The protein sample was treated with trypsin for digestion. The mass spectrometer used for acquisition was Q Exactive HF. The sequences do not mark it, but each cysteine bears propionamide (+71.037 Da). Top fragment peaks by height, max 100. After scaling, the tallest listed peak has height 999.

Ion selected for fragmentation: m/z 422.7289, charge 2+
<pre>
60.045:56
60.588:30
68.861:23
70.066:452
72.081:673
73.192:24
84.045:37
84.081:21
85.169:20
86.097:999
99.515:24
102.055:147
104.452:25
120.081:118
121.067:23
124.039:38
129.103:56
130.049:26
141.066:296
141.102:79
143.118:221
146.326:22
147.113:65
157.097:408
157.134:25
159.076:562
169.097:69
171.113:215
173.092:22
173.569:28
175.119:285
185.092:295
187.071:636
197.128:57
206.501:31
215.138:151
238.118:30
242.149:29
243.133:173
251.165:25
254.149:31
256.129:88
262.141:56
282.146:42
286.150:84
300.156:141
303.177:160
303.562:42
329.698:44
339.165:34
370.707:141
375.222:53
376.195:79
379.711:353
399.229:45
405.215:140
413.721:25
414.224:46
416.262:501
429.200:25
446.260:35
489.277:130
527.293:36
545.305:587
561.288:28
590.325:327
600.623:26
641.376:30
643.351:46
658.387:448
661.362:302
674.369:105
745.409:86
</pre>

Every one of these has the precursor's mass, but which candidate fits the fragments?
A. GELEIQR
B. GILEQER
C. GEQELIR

A. The b and y ion matches total 9 for A, 2 for B and 4 for C.

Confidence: strong, 95%
Explained peaks:
mz,ion
84.045,imm E-H2O
86.097,imm L/I
102.055,imm E
159.076,a2
175.119,y1
187.071,b2
215.138,EL-CO internal
242.149,IQ internal
243.133,EL internal
282.146,b3-H2O
286.150,y2-NH3
300.156,b3
303.177,y2
329.698,y5(2+)
413.721,parent-H2O(2+)
416.262,y3
429.200,b4
527.293,y4-H2O
545.305,y4
658.387,y5
Probable second peptide in the scan: VAEVALDK (2+, m/z 422.74): y1 147.113, b2 171.113, y2 262.141, y3 375.222, y4 446.260, y6 674.369, y7 745.409